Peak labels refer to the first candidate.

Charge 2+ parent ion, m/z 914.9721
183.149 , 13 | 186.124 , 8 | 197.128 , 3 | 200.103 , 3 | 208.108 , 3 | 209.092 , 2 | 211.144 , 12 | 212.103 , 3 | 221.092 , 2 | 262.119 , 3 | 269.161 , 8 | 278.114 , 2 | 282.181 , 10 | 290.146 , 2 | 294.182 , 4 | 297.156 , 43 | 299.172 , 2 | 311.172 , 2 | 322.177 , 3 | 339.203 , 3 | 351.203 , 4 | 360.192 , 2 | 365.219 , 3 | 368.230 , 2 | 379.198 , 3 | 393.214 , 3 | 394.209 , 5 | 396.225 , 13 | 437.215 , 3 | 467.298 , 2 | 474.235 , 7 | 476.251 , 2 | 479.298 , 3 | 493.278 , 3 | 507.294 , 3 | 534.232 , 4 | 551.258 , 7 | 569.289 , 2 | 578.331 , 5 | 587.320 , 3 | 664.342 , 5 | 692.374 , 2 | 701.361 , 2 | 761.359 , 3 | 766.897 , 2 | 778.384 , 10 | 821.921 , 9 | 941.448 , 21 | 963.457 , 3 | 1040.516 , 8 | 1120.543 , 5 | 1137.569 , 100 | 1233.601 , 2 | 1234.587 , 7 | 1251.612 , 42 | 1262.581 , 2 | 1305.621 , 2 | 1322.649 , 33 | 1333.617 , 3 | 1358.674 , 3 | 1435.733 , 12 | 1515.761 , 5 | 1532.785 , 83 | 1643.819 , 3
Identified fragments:
m/z 290.146: y2 +DR
m/z 437.215: y3 +F
m/z 551.258: y4 +N
m/z 664.342: y5 +I
m/z 778.384: y6 +N
m/z 941.448: y7 +Y
m/z 1040.516: y8 +V
m/z 1137.569: y9 +P
m/z 569.289: y9(2+)
m/z 1251.612: y10 +N
m/z 1322.649: y11 +A
m/z 1435.733: y12 +L
m/z 1532.785: y13 +P
m/z 766.897: y13(2+)
m/z 297.156: b3 +PAQ
m/z 394.209: b4 +P
m/z 507.294: b5 +L
m/z 578.331: b6 +A
m/z 692.374: b7 +N
m/z 534.232: y4-NH3
m/z 761.359: y6-NH3
m/z 1120.543: y9-NH3
m/z 1233.601: y10-H2O
m/z 1234.587: y10-NH3
m/z 1305.621: y11-NH3
m/z 1515.761: y13-NH3
m/z 1643.819: y14-NH3
m/z 821.921: y14-H2O(2+)
m/z 269.161: a3
m/z 479.298: a5
m/z 183.149: PL-CO internal
m/z 197.128: PV internal
m/z 200.103: AQ internal
m/z 211.144: PL internal
m/z 212.103: NP internal
m/z 262.119: NF internal
m/z 278.114: YN internal
m/z 282.181: PLA internal
m/z 299.172: LAN internal
m/z 311.172: NPV internal
m/z 339.203: QPL internal
m/z 360.192: PVY internal
m/z 396.225: PLAN internal
m/z 474.235: NPVY internal
m/z 493.278: PLANP internal
m/z 587.320: PVYNI internal
m/z 701.361: PVYNIN internal
Possible identities:
#1 PAQPLANPVYNINFDR (prob. 0.99)
Molecular formula: C83H125N23O24
Calculated mass: 1827.9268 Da
Mass error: +1.6 ppm
Share of listed intensity explained: 91%
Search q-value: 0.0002
Protein: Uncharacterized protein (CT1804, Q8KBI3)
Species: Chlorobaculum tepidum
Measured neutral mass: 1827.930 Da

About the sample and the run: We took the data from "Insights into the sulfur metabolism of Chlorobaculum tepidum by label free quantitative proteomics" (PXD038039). The sample comes from Chlorobaculum tepidum TLS. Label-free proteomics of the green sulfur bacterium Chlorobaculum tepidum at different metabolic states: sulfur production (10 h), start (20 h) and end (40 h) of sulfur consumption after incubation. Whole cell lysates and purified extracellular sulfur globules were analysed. Sample details: material: whole cell lysate; time: 40 hours post incubation. The sample was digested using trypsin. The technique used to fragment the peptides was HCD.